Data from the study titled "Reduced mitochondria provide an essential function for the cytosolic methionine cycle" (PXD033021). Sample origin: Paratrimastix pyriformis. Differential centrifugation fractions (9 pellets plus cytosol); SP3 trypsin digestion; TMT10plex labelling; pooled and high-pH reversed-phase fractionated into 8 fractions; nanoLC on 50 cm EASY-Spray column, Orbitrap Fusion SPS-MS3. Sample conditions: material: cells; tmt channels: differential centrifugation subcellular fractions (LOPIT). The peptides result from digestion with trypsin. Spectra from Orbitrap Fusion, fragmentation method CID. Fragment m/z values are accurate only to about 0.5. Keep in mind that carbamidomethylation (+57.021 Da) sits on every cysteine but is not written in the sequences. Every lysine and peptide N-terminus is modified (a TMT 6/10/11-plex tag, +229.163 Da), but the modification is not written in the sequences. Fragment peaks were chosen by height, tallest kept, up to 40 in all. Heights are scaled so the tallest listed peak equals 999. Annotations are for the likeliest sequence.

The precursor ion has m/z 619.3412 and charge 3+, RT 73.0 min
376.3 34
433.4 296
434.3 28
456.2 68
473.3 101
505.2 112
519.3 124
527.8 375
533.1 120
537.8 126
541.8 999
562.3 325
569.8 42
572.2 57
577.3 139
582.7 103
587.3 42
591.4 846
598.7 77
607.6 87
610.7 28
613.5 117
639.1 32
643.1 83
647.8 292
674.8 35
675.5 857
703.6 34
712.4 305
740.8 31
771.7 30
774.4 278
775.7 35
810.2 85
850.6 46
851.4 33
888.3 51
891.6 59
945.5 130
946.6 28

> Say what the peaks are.
y1 +K 376.3, y2 +G 433.4, y3 +E 562.3, y4 +L 675.5, y9 2+ 607.6, y10 2+ +A 643.1, y13 3+ +AAE 519.3, b4 572.2, b7 +AMN 888.3, b8 +G 945.5, b8 2+ 473.3, b10 2+ +HV 591.4, b11 2+ +L 647.8, b12 2+ +E 712.4, b13 2+ +G 740.8, y8 2+ or b9 2+ 541.8, y5 or b6 774.4, p-H2O 3+ 613.5, y2 isotope 434.3, b8 isotope 946.6

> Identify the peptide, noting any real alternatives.
AAAEAMNGHVLEGK
Certainty: almost certain

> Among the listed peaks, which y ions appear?
y1, y2, y3, y4, y9, y10 and y13.

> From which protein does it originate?
Polyadenylate-binding protein (PAPYR_3454, A0ABQ8UML7), residues 768 to 781.

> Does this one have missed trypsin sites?
None.

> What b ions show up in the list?
b4, b7, b8, b10, b11, b12 and b13.